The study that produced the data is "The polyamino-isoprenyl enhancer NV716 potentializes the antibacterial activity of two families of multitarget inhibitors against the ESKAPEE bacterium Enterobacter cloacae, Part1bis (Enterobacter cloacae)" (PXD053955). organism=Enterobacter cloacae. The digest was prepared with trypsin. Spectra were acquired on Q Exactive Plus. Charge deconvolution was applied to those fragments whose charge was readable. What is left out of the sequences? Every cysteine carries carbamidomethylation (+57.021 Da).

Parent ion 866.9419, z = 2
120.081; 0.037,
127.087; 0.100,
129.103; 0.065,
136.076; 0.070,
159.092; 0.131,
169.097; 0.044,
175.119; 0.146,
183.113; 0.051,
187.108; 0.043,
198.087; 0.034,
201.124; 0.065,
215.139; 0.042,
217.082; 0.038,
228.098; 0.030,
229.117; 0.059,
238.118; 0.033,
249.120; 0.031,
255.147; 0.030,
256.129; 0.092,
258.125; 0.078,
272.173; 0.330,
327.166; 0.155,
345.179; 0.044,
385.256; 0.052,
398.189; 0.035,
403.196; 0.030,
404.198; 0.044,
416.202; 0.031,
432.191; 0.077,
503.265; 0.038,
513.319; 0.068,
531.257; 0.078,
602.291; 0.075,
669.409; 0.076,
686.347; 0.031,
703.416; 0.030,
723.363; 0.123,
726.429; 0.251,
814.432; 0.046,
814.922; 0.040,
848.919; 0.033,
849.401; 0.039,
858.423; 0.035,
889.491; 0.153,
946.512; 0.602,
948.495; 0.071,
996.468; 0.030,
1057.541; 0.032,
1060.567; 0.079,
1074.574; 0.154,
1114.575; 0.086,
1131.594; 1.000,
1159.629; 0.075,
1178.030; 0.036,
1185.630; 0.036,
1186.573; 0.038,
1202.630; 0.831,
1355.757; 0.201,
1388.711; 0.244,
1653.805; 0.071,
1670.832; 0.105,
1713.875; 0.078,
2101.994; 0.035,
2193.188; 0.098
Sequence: VSSAWAGQGYGGVQIPR (firm)
Chemical formula: C77H117N23O23; Theoretical neutral mass: 1731.8693 Da; Error: -0.0 ppm; Bond coverage: 13 of 16; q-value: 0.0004; Order not shown by the fragments: V1-S2, S3-A4, G12-V13
Matched peaks: 175.119 = y1, 272.173 = y2, 385.256 = y3, 513.319 = y4, 669.409 = y6, 726.429 = y7, 889.491 = y8, 946.512 = y9, 1074.574 = y10, 1131.594 = y11, 1202.630 = y12, 1388.711 = y13, 187.108 = b2, 345.179 = b4, 531.257 = b5, 602.291 = b6, 255.147 = y2-NH3, 1057.541 = y10-NH3, 1114.575 = y11-NH3, 686.347 = y13-NH3^2+, 169.097 = b2-H2O, 256.129 = b3-H2O, 327.166 = b4-H2O, 503.265 = a5, 858.423 = parent-NH3^2+, 258.125 = int AW, 432.191 = int SSAW, 136.076 = immonium Y, 159.092 = immonium W